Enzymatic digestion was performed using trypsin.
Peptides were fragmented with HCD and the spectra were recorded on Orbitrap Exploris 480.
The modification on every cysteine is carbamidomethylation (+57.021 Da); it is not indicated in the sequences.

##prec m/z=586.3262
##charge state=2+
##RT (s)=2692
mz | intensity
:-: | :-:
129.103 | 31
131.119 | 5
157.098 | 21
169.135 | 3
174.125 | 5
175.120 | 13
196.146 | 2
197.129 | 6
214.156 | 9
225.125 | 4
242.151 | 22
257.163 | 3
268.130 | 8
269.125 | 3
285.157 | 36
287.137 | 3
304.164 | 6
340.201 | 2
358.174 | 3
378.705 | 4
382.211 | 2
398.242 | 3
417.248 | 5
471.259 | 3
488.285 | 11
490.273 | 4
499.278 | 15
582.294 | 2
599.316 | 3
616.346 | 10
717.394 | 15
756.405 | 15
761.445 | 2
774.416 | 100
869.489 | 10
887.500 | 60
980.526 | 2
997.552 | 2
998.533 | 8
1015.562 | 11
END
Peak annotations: [(175.120, "y1 +R"), (304.164, "y2 +E"), (417.248, "y3 +I"), (488.285, "y4 +A"), (616.346, "y5 +Q"), (717.394, "y6 +T"), (774.416, "y7 +G"), (887.500, "y8 +I"), (1015.562, "y9 +Q"), (157.098, "b1 +(+43.01)-I"), (285.157, "b2 +Q"), (398.242, "b3 +I"), (287.137, "y2-NH3"), (471.259, "y4-NH3"), (599.316, "y5-NH3"), (756.405, "y7-H2O"), (378.705, "y7-H2O²⁺"), (869.489, "y8-H2O"), (997.552, "y9-H2O"), (998.533, "y9-NH3"), (499.278, "y9-H2O²⁺"), (268.130, "b2-NH3"), (129.103, "a1"), (257.163, "a2"), (214.156, "internal QI-CO"), (242.151, "internal QI"), (358.174, "internal GTQA")]
Ranked matches:
1) (+43.01)-IQIGTQAIER [0.85]
Modified residues: carbamylation on the N-terminus; Elemental formula: C49H86N16O17; Theoretical neutral mass: 1170.6357 Da; Precursor error: +1.8 ppm; Bonds covered: 9 of 9; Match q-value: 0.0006; Observed mass: 1170.638 Da